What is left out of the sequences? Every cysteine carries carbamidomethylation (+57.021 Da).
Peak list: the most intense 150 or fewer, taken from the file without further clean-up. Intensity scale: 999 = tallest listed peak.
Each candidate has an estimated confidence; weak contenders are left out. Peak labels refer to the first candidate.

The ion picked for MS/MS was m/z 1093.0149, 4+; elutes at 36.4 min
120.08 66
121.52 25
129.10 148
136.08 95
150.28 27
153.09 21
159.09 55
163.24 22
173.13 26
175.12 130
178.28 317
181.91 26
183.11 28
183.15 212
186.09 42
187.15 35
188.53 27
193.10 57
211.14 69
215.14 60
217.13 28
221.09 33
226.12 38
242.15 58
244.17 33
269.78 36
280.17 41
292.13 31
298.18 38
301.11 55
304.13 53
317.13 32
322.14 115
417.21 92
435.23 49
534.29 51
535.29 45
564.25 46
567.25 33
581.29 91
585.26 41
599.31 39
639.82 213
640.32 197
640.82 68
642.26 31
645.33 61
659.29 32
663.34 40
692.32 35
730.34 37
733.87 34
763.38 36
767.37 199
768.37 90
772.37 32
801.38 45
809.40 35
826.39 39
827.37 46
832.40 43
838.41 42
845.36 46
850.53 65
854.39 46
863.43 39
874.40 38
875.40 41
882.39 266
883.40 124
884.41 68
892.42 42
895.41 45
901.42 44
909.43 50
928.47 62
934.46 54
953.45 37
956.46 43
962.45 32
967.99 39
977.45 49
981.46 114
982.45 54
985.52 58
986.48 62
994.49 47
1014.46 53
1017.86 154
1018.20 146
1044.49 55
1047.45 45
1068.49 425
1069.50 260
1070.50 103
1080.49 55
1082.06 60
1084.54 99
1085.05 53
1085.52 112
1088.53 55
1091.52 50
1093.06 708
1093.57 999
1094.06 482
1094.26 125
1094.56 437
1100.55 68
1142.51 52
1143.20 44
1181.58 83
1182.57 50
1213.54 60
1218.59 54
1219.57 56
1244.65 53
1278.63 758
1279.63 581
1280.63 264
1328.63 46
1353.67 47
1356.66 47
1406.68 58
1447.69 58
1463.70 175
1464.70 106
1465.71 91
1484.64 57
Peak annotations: [(175.12, "y1"), (581.29, "y4"), (767.37, "y5"), (882.39, "y6"), (981.46, "y7"), (1068.49, "y8"), (1181.58, "y9"), (1278.63, "y10"), (639.82, "y10 2+"), (1406.68, "y11"), (1463.70, "y12"), (221.09, "b2"), (322.14, "b3"), (435.23, "b4"), (534.29, "b5"), (663.34, "b6"), (826.39, "b7"), (1219.57, "b10"), (838.41, "b14 2+"), (909.43, "b16 2+"), (304.13, "b3-H2O"), (417.21, "b4-H2O"), (645.33, "b6-H2O"), (730.34, "b12-NH3 2+"), (193.10, "a2"), (1088.53, "p-H2O 4+"), (183.15, "internal-PI-CO"), (186.09, "internal-GQ"), (187.15, "internal-TL-CO"), (211.14, "internal-PI"), (215.14, "internal-TL"), (226.12, "internal-QP"), (280.17, "internal-PIS-H2O"), (298.18, "internal-PIS"), (301.11, "internal-GQD"), (317.13, "internal-MGQ"), (120.08, "Imm-F"), (136.08, "Imm-Y"), (159.09, "Imm-W"), (640.32, "y10 2+ 13C"), (640.82, "y10 2+ 13C2"), (768.37, "y5 13C"), (883.40, "y6 13C"), (884.41, "y6 13C2"), (1069.50, "y8 13C"), (1070.50, "y8 13C2"), (1182.57, "y9 13C"), (1279.63, "y10 13C"), (1280.63, "y10 13C2"), (1464.70, "y12 13C"), (1465.71, "y12 13C2")]
Candidate: GYTLVEYETYKEAQAAMEGLNGQDLMGQPISVDWCFVR
Posterior probability: 0.99
Modified residues: only the fixed ones
Calculated monoisotopic mass: 4368.0177 Da
Error: +2.9 ppm
Matched intensity: 48%
Precursor neutral mass: 4368.030 Da
Stretches of unproven order: G1-Y2, E8-Y10, K11-Q14, M17-M26, C35-V37

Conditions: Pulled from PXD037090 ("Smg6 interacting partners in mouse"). In terms of species, the sample is from Mus musculus. Sample details: material: chromatoid body from testis; genotype: control (Smg6 floxed, Ngn3-Cre negative); extract: DDX4 immunoprecipitation (chromatoid body isolation). The sample was digested using trypsin. Instrument used: LTQ Orbitrap Elite. Fragmentation used: HCD.